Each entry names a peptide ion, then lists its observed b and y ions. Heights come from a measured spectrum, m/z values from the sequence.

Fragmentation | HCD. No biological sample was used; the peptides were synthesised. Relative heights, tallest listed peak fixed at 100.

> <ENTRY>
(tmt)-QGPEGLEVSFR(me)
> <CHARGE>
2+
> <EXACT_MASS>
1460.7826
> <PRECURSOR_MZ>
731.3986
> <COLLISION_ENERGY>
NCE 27
Peak m/z            Relative intensity  assignment
189.135             53                  y1
336.203             6                   y2
358.229             100                 b1
415.250             38                  b2
423.235             5                   y3
522.303             28                  y4
641.346             29                  b4
651.346             6                   y5
698.367             10                  b5
764.430             2                   y6
811.451             11                  b6
821.452             23                  y7
940.494             23                  b7
1039.562            9                   b8
1047.547            11                  y9
1104.568            29                  y10
1126.594            8                   b9
1273.663            9                   b10

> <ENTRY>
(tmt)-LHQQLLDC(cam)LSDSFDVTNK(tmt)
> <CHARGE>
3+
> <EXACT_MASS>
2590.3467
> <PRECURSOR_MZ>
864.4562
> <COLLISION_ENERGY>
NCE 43
Peak m/z            Relative intensity  assignment
240.660             3                   b2^2
304.690             31                  b3^2
343.254             26                  b1
368.719             100                 b4^2
376.276             25                  y1
425.261             32                  b5^2
480.313             48                  b2
481.803             4                   b6^2
490.319             26                  y2
539.316             17                  b7^2
591.366             34                  y3
608.372             38                  b3
690.435             17                  y4
736.430             26                  b4
805.462             13                  y5
849.514             11                  b5
952.530             3                   y6
962.598             4                   b6
1039.562            3                   y7
1077.625            7                   b7
1241.621            2                   y9

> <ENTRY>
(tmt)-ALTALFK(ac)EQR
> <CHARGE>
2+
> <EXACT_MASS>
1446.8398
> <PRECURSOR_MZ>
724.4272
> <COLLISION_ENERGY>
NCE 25
Peak m/z            Relative intensity  assignment
175.119             32                  y1
301.207             59                  b1
303.178             100                 y2
414.291             49                  b2
432.220             7                   y3
508.821             9                   b7^2
515.339             32                  b3
586.376             27                  b4
602.326             9                   y4
699.460             46                  b5
749.394             22                  y5
846.529             22                  b6
862.478             14                  y6
933.515             21                  y7
1016.634            25                  b7
1034.563            37                  y8
1145.677            48                  b8
1273.735            15                  b9

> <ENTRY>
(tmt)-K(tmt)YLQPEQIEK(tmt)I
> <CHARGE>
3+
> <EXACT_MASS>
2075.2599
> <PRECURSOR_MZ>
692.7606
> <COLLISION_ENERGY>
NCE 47
Peak m/z            Relative intensity  assignment
132.102             3                   y1
294.218             66                  b1^2
375.749             100                 b2^2
432.291             71                  b3^2
489.360             52                  y2
496.321             64                  b4^2
544.847             2                   b5^2
587.428             60                  b1
609.368             17                  b6^2
618.402             45                  y3
673.398             5                   b7^2
731.486             20                  y4
750.491             29                  b2
859.545             9                   y5
863.576             17                  b3
988.588             5                   y6
991.634             15                  b4
1085.640            8                   y7

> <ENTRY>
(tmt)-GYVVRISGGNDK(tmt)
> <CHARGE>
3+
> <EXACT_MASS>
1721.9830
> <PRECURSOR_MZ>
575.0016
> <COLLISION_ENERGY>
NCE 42
Peak m/z            Relative intensity  assignment
287.192             19                  b1
376.276             89                  y1
402.750             24                  b5^2
450.255             51                  b2
459.292             1                   b6^2
491.303             17                  y2
502.808             3                   b7^2
531.319             2                   b8^2
538.307             3                   y8^2
549.323             100                 b3
559.830             2                   b9^2
587.841             4                   y9^2
605.346             10                  y3
616.851             6                   b10^2
637.375             5                   y10^2
648.392             32                  b4
662.367             13                  y4
674.365             49                  b11^2
718.907             4                   y11^2
719.389             29                  y5
804.493             2                   b5
806.421             39                  y6
919.505             14                  y7
1347.722            2                   b11